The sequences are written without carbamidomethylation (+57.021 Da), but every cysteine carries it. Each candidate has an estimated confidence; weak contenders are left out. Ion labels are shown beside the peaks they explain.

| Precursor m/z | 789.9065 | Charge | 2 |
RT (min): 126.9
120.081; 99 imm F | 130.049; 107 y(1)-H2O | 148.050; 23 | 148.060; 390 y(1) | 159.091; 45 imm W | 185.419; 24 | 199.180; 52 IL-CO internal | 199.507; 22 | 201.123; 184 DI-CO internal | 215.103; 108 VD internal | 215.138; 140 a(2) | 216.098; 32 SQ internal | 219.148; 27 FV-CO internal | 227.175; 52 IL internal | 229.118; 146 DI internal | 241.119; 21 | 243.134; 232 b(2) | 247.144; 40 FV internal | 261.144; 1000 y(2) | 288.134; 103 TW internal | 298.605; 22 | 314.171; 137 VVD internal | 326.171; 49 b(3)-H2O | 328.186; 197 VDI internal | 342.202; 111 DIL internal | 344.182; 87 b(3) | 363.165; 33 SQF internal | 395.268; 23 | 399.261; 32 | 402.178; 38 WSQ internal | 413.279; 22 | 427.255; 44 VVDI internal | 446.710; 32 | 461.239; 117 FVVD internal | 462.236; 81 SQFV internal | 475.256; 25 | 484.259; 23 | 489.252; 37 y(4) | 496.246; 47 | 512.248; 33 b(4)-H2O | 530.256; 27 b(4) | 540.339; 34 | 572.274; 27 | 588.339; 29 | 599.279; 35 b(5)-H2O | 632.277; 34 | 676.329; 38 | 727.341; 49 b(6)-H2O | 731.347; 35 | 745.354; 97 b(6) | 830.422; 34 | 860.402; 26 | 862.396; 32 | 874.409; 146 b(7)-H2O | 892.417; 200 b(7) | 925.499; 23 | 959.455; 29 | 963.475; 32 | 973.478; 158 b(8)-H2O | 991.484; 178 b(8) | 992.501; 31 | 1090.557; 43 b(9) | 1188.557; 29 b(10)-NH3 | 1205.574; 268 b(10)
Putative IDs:
* LETWSQFVVDILE [0.99]
Formula: C74H111N15O23
Mass error: +0.5 ppm
Explained intensity: 87%
Protein: Protein YmaB (ymaB, P50619)
Stretches of unproven order: L1-E2, S5-Q6

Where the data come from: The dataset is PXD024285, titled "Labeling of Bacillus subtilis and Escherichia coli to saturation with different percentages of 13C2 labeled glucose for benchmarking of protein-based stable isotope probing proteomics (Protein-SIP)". Organisms in this study: Escherichia coli and Bacillus subtilis subsp. subtilis 6051-HGW. Recorded for this sample: strain: ATCC 6051; material: cells; medium: Bacillus minimal medium with glucose; treatment: glucose-2-13C labeling; dose: 0% 13C2 glucose (natural abundance). Digestion protease: trypsin. Acquisition details: instrument Q Exactive Plus, fragmentation HCD.